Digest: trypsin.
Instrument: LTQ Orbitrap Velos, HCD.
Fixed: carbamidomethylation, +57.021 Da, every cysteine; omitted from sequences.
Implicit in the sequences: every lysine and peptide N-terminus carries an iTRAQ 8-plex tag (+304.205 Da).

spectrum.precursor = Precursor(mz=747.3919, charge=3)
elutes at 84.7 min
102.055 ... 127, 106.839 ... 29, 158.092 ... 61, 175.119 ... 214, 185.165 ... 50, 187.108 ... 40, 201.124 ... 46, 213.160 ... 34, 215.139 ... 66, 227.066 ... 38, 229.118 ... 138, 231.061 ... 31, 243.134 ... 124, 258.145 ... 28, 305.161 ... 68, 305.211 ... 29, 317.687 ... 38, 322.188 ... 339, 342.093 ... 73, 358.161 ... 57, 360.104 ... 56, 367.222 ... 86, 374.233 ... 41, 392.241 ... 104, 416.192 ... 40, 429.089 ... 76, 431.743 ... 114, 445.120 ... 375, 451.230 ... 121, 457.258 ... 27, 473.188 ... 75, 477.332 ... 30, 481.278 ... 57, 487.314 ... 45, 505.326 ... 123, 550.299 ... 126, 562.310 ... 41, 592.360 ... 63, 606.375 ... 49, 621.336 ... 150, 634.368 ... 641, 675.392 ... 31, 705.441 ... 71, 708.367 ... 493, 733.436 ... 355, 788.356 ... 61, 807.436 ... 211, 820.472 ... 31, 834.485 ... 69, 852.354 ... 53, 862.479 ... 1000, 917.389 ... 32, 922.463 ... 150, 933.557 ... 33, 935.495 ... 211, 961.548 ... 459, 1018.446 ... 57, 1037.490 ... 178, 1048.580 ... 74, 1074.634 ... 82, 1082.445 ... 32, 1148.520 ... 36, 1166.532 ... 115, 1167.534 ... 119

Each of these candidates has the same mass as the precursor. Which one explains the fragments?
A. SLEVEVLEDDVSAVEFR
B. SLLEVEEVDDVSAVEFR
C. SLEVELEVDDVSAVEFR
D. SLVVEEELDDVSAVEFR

Answer: A (SLEVEVLEDDVSAVEFR).

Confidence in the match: 0.99
Fragment assignments: y1 175.12; y2 322.19; y3 451.23; y4 550.30; y5 621.34; y6 708.37; y7 807.44; y8 922.46; y9 1037.49; y10 1166.53; b1 392.24; b2 505.33; b3 634.37; b4 733.44; b5 862.48; b6 961.55; b7 1074.63; y1-NH3 158.09; y2-NH3 305.16; y10-H2O 1148.52; b2-H2O 487.31; a2 477.33; a3 606.38; a4 705.44; a5 834.49; a6 933.56; internal-VL-CO 185.17; internal-VS 187.11; internal-EV-CO 201.12; internal-VL 213.16; internal-LE-CO 215.14; internal-EV 229.12; internal-DD 231.06; internal-LE 243.13; internal-VSA 258.15; internal-EDD-H2O 342.09; internal-EVE 358.16; internal-EDD 360.10; internal-LEDD 473.19; imm. E 102.06; cleaved tag 305.21; y10 iso1 1167.53